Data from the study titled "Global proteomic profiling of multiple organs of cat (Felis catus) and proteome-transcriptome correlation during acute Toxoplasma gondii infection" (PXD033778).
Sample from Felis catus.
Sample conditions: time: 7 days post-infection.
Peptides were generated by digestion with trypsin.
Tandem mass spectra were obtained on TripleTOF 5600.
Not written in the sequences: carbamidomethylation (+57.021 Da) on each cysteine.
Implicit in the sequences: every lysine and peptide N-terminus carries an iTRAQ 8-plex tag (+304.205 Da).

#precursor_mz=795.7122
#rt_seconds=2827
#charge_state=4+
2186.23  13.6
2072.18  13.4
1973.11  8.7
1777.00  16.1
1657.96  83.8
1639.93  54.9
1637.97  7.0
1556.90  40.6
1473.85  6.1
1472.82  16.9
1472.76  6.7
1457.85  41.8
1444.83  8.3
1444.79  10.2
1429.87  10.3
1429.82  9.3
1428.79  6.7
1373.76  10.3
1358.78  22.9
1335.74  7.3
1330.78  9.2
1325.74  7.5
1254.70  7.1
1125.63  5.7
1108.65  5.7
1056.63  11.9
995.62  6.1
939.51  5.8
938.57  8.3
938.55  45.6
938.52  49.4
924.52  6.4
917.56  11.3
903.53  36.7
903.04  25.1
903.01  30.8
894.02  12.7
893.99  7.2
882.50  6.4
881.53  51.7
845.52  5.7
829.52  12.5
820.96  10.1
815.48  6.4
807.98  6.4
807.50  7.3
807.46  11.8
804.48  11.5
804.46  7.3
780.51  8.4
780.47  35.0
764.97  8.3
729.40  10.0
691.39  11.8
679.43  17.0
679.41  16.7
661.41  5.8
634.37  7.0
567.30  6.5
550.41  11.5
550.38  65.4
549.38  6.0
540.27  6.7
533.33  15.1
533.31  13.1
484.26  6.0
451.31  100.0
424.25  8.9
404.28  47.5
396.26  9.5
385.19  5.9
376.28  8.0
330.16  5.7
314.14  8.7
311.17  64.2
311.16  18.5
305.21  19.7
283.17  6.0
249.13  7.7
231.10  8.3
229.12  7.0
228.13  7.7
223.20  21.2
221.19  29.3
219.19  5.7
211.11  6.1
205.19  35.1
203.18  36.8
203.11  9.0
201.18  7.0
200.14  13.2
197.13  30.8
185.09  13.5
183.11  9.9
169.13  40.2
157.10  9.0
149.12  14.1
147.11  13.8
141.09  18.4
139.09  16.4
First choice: VETGILRPGMVVTFAPVNITTEVK
How sure: 0.99
Chemical formula: C130[13C]14H243N35[15N]2O40S
Mass error: -1.6 ppm
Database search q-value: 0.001
Protein match: Elongation factor 1-alpha (EEF1A2, A0ABI7WGK4)
Location: 267-290
Taxon: Felis catus
Fragment ions: 451.31 y1+ +K, 550.38 y2+ +V, 679.43 y3+ +E, 780.47 y4+ +T, 881.53 y5+ +T, 1108.65 y7+ +NI, 404.28 b1+ +V, 533.33 b2+ +E, 634.37 b3+ +T, 691.39 b4+ +G, 804.48 b5+ +I, 917.56 b6+ +L, 1358.78 b10+, 1457.85 b11+ +V, 1556.90 b12+ +V, 1657.96 b13+ +T, 903.01 b14++ +F, 938.55 b15++ +A, 1973.11 b16+ +P, 2072.18 b17+ +V, 2186.23 b18+ +N, 661.41 y3-H2O+, 679.41 y10-H2O++, 1056.63 b7-NH3+, 1639.93 b13-H2O+, 820.96 b13-NH3++, 894.02 b14-H2O++, 1330.78 a10+, 169.13 internal-PV-CO, 197.13 internal-PV, 200.14 internal-NI-CO, 228.13 internal-NI, 231.10 internal-ET, 385.19 internal-PGMV, 424.25 internal-PVNI, 484.26 internal-PGMVV, 305.21 cleaved tag